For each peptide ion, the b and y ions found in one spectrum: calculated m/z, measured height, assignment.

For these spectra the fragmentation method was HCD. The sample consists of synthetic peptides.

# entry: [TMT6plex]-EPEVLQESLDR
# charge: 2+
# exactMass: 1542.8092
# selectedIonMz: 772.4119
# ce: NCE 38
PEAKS
m/z 175.119 intensidad 780 = y1
m/z 290.146 intensidad 50 = y2
m/z 359.213 intensidad 1000 = b1
m/z 403.230 intensidad 30 = y3
m/z 456.266 intensidad 50 = b2
m/z 490.262 intensidad 270 = y4
m/z 585.308 intensidad 260 = b3
m/z 593.309 intensidad 20 = y10²⁺
m/z 619.305 intensidad 50 = y5
m/z 684.377 intensidad 330 = b4
m/z 747.363 intensidad 70 = y6
m/z 797.461 intensidad 190 = b5
m/z 860.447 intensidad 90 = y7
m/z 925.519 intensidad 80 = b6
m/z 959.516 intensidad 120 = y8
m/z 1054.562 intensidad 60 = b7
m/z 1088.558 intensidad 40 = y9
m/z 1141.594 intensidad 30 = b8
m/z 1185.611 intensidad 620 = y10
m/z 1369.705 intensidad 70 = b10

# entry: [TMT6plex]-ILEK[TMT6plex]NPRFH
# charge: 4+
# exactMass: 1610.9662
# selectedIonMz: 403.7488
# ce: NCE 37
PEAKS
m/z 156.077 intensidad 810 = y1
m/z 278.653 intensidad 200 = y4²⁺
m/z 303.145 intensidad 220 = y2
m/z 335.675 intensidad 10 = y5²⁺
m/z 343.254 intensidad 1000 = b1
m/z 423.914 intensidad 10 = y8³⁺
m/z 437.283 intensidad 270 = b7³⁺
m/z 456.338 intensidad 830 = b2
m/z 459.246 intensidad 90 = y3
m/z 471.823 intensidad 490 = b4²⁺
m/z 486.306 intensidad 20 = b8³⁺
m/z 514.304 intensidad 80 = y6²⁺
m/z 528.845 intensidad 520 = b5²⁺
m/z 556.299 intensidad 520 = y4
m/z 577.371 intensidad 60 = b6²⁺
m/z 578.825 intensidad 90 = y7²⁺
m/z 585.381 intensidad 320 = b3
m/z 635.367 intensidad 170 = y8²⁺
m/z 670.342 intensidad 130 = y5

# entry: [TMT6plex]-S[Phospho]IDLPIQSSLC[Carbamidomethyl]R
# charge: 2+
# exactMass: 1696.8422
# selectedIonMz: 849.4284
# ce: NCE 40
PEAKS
m/z 175.119 intensidad 490 = y1
m/z 335.150 intensidad 80 = y2
m/z 397.169 intensidad 300 = b1
m/z 448.234 intensidad 70 = y3
m/z 535.266 intensidad 80 = y4
m/z 622.298 intensidad 160 = y5
m/z 625.280 intensidad 320 = b3
m/z 738.364 intensidad 270 = b4
m/z 750.356 intensidad 140 = y6
m/z 863.440 intensidad 60 = y7
m/z 948.500 intensidad 70 = b6
m/z 960.493 intensidad 710 = y8
m/z 1073.577 intensidad 1000 = y9
m/z 1188.604 intensidad 170 = y10
m/z 1301.688 intensidad 160 = y11

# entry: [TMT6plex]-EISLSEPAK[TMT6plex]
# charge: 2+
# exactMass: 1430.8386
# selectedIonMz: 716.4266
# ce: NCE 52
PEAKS
m/z 359.213 intensidad 1000 = b1
m/z 376.276 intensidad 280 = y1
m/z 447.313 intensidad 80 = y2
m/z 472.297 intensidad 280 = b2
m/z 544.366 intensidad 170 = y3
m/z 559.329 intensidad 360 = b3
m/z 672.413 intensidad 60 = b4
m/z 673.408 intensidad 10 = y4
m/z 759.445 intensidad 40 = b5
m/z 760.440 intensidad 30 = y5

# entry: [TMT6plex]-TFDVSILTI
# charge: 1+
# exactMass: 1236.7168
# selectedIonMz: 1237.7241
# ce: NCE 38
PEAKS
m/z 331.218 intensidad 170 = b1
m/z 478.286 intensidad 80 = b2
m/z 593.313 intensidad 1000 = b3
m/z 692.382 intensidad 280 = b4
m/z 779.414 intensidad 510 = b5
m/z 892.498 intensidad 120 = b6
m/z 1005.582 intensidad 50 = b7
m/z 1106.630 intensidad 10 = b8

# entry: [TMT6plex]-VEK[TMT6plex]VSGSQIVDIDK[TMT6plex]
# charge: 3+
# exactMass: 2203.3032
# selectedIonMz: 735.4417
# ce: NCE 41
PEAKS
m/z 329.239 intensidad 180 = b1
m/z 376.276 intensidad 1000 = y1
m/z 408.273 intensidad 160 = b3²⁺
m/z 457.807 intensidad 110 = b4²⁺
m/z 458.281 intensidad 170 = b2
m/z 491.303 intensidad 280 = y2
m/z 501.323 intensidad 110 = b5²⁺
m/z 529.834 intensidad 130 = b6²⁺
m/z 573.350 intensidad 270 = b7²⁺
m/z 604.387 intensidad 340 = y3
m/z 637.379 intensidad 630 = b8²⁺
m/z 693.922 intensidad 140 = b9²⁺
m/z 719.414 intensidad 270 = y4
m/z 743.456 intensidad 50 = b10²⁺
m/z 800.969 intensidad 190 = b11²⁺
m/z 815.539 intensidad 50 = b3
m/z 818.482 intensidad 190 = y5
m/z 874.022 intensidad 10 = y12²⁺
m/z 914.608 intensidad 30 = b4
m/z 915.025 intensidad 20 = b13²⁺
m/z 931.566 intensidad 50 = y6
m/z 938.543 intensidad 20 = y13²⁺
m/z 1001.640 intensidad 20 = b5
m/z 1058.661 intensidad 20 = b6
m/z 1059.625 intensidad 20 = y7
m/z 1145.693 intensidad 30 = b7
m/z 1146.657 intensidad 20 = y8
m/z 1203.678 intensidad 20 = y9
m/z 1273.752 intensidad 40 = b8
m/z 1290.710 intensidad 20 = y10

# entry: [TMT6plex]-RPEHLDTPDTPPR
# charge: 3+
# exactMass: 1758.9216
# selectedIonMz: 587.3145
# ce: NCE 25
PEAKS
m/z 175.119 intensidad 130 = y1
m/z 193.639 intensidad 10 = b1²⁺
m/z 272.172 intensidad 240 = y2
m/z 306.687 intensidad 120 = b3²⁺
m/z 341.680 intensidad 40 = y6²⁺
m/z 369.224 intensidad 90 = y3
m/z 375.216 intensidad 110 = b4²⁺
m/z 386.271 intensidad 20 = b1
m/z 392.203 intensidad 20 = y7²⁺
m/z 431.758 intensidad 110 = b5²⁺
m/z 470.272 intensidad 830 = y4
m/z 489.272 intensidad 1000 = b6²⁺
m/z 539.796 intensidad 180 = b7²⁺
m/z 574.788 intensidad 20 = y10²⁺
m/z 585.299 intensidad 20 = y5
m/z 588.322 intensidad 40 = b8²⁺

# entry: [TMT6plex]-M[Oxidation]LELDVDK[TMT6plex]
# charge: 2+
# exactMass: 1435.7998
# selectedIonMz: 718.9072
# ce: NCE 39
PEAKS
m/z 376.276 intensidad 1000 = y1
m/z 377.206 intensidad 110 = b1
m/z 490.290 intensidad 20 = b2
m/z 491.303 intensidad 260 = y2
m/z 590.371 intensidad 420 = y3
m/z 619.332 intensidad 30 = b3
m/z 705.398 intensidad 170 = y4
m/z 818.482 intensidad 140 = y5
m/z 847.443 intensidad 20 = b5
m/z 947.525 intensidad 90 = y6
m/z 1060.609 intensidad 90 = y7